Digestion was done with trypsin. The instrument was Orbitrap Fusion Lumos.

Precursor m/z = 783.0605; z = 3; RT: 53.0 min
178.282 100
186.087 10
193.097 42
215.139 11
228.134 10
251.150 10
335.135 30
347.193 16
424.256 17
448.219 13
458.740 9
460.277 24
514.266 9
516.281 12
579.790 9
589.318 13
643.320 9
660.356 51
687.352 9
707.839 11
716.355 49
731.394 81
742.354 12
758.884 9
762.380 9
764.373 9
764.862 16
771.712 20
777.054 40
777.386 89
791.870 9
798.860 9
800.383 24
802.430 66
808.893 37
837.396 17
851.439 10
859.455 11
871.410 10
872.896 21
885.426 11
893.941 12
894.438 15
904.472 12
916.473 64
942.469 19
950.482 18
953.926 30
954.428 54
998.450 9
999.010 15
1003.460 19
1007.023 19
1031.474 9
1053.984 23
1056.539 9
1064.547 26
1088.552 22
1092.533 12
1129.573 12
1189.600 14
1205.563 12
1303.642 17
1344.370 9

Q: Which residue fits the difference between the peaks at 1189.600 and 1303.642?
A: With a residue mass of 114.043, asparagine (N) matches the gap of 114.042.

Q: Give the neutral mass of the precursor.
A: Applying (m/z − 1.00728) × 3 yields 2346.160 Da.

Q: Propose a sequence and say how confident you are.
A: {"GYNLLLHYNTNQNAAAELAEK": "99%"}

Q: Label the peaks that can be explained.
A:
- 777.386: parent-NH3³⁺
- 731.394: y7
- 802.430: y8
- 916.473: y9
- 660.356: y6
- 716.355: b12²⁺
- 193.097: a2
- 777.054: parent-H2O³⁺
- 808.893: b14²⁺
- 335.135: b3
- 800.383: b14-NH3²⁺
- 460.277: y4
- 1088.552: b9
- 1007.023: y18²⁺
- 950.482: y17²⁺
- 1303.642: b11
- 837.396: y15²⁺
- 764.862: b13-NH3²⁺
- 347.193: y3
- 894.438: y16²⁺+i
- 1189.600: b10
- 448.219: b4
- 589.318: y5
- 893.941: y16²⁺
- 707.839: b12-NH3²⁺
- 885.426: y16-NH3²⁺
- 228.134: internal NL
- 871.410: b16-NH3²⁺
- 251.150: internal LH
- 186.087: internal NA
- 764.373: b13-H2O²⁺
- 579.790: y11²⁺
- 458.740: y9²⁺